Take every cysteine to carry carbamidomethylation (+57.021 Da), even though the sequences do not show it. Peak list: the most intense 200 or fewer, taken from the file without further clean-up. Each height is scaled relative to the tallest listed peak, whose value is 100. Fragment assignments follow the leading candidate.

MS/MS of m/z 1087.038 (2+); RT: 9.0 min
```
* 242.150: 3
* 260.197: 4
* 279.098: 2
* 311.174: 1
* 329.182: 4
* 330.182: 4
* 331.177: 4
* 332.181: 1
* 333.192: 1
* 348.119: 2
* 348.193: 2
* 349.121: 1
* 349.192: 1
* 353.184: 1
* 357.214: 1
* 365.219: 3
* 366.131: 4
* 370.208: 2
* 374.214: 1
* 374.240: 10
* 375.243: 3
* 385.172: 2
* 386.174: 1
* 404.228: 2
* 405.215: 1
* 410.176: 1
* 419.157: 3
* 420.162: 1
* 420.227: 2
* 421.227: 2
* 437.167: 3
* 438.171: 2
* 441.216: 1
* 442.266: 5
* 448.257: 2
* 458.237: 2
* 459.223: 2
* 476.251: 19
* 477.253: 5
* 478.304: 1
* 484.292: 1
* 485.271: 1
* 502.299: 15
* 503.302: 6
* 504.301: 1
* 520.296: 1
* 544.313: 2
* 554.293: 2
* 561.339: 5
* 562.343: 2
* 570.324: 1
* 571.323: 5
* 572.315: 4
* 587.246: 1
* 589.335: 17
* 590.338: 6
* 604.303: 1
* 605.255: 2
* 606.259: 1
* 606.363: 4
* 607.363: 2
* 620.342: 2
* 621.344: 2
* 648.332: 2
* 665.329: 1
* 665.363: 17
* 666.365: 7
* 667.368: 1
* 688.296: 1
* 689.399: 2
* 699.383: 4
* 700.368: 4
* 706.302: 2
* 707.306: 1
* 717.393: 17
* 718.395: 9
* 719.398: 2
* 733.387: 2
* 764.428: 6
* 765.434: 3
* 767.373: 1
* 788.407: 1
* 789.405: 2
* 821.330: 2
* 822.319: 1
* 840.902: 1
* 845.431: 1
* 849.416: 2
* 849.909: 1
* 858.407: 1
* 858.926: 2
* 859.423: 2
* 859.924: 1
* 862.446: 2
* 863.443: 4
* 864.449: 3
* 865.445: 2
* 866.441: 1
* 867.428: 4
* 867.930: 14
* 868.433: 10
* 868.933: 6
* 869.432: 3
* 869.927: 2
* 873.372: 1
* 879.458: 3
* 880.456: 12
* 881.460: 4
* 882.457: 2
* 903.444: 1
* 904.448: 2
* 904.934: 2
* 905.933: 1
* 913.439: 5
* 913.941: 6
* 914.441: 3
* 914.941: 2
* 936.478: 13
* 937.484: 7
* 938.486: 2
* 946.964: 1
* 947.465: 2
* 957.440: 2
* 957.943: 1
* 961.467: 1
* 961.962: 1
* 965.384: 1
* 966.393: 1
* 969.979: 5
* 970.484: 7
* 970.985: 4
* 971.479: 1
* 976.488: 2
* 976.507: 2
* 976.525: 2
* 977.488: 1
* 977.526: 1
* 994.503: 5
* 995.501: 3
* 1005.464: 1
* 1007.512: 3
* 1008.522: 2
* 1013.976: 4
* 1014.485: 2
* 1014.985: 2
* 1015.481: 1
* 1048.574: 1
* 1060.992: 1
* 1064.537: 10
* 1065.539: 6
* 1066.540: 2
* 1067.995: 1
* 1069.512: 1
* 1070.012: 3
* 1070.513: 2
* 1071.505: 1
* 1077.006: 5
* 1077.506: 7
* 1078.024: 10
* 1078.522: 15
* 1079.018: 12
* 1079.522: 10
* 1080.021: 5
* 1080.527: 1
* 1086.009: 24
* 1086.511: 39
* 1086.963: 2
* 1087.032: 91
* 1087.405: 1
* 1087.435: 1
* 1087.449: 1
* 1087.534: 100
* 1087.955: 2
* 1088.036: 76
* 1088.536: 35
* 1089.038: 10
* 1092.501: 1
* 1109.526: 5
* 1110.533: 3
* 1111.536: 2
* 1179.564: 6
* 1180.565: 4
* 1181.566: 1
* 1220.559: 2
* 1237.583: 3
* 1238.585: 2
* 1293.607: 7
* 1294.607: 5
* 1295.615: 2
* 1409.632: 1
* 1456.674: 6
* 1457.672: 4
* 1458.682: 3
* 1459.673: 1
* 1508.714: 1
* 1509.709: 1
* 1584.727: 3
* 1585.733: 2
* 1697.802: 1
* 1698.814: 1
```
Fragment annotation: 260.20 y2+, 374.24 y3+, 502.30 y4+, 665.36 y5+, 764.43 y6+, 879.46 y7+, 936.48 y8+, 1007.51 y9+, 1064.54 y10+, 1179.56 y11+, 1293.61 y12+, 1456.67 y13+, 1584.73 y14+, 1697.80 y15+, 849.42 y15++, 913.44 y16++, 969.98 y17++, 348.19 b3+, 476.25 b4+, 589.34 b5+, 717.39 b6+, 880.46 b7+, 994.50 b8+, 1109.53 b9+, 1237.58 b11+, 1409.63 b13+, 1508.71 b14+, 357.21 y3-NH3+, 484.29 y4-H2O+, 485.27 y4-NH3+, 648.33 y5-NH3+, 840.90 y15-NH3++, 904.93 y16-NH3++, 961.47 y17-NH3++, 330.18 b3-H2O+, 458.24 b4-H2O+, 459.22 b4-NH3+, 571.32 b5-H2O+, 699.38 b6-H2O+, 700.37 b6-NH3+, 862.45 b7-H2O+, 976.49 b8-H2O+, 1092.50 b9-NH3+, 1220.56 b11-NH3+, 448.26 a4+, 561.34 a5+, 689.40 a6+, 1078.02 p-H2O++, 1078.52 p-NH3++, 1087.03 p++, 242.15 internal-LQ, 311.17 internal-SLQ-H2O, 329.18 internal-SLQ, 370.21 internal-QLQ, 405.22 internal-LQY, 442.27 internal-SLQL, 375.24 y3+ 13C, 477.25 b4+ 13C, 503.30 y4+ 13C, 504.30 y4+ 13C2, 562.34 a5+ 13C, 590.34 b5+ 13C, 666.37 y5+ 13C, 667.37 y5+ 13C2, 718.40 b6+ 13C, 719.40 b6+ 13C2, 765.43 y6+ 13C, 881.46 b7+ 13C, 882.46 b7+ 13C2, 913.94 y16++ 13C, 914.44 y16++ 13C2, 914.94 y16++ 13C3, 937.48 y8+ 13C, 938.49 y8+ 13C2, 961.96 y17-NH3++ 13C, 970.48 y17++ 13C, 970.99 y17++ 13C2, 971.48 y17++ 13C3, 977.49 b8-H2O+ 13C, 995.50 b8+ 13C, 1008.52 y9+ 13C, 1065.54 y10+ 13C, 1066.54 y10+ 13C2, 1079.02 p-NH3++ 13C, 1079.52 p-NH3++ 13C2, 1080.02 p-NH3++ 13C3, 1110.53 b9+ 13C, 1111.54 b9+ 13C2, 1180.57 y11+ 13C, 1181.57 y11+ 13C2, 1238.59 b11+ 13C, 1294.61 y12+ 13C, 1295.62 y12+ 13C2, 1457.67 y13+ 13C, 1458.68 y13+ 13C2, 1459.67 y13+ 13C3, 1509.71 b14+ 13C, 1585.73 y14+ 13C, 1698.81 y15+ 13C
Best hit: FSLQLQYNDGAGDVYQNIK
ID confidence: secure
PTMs: none
Chemical formula: C97H145N25O32
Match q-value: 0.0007
Protein: Beta-xylanase (Cthe_1838, A3DGI0)
Species: Acetivibrio thermocellus
Order not shown by the fragments: F1-S2, I18-K19

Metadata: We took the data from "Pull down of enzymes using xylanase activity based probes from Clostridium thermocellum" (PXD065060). The specimen is from Acetivibrio thermocellus DSM 2360. Conditions of this sample: strain: DSM 2360; material: secretome; medium: MTC medium with cellobiose. Enzyme used for proteolysis: trypsin. The measurements were made on timsTOF HT.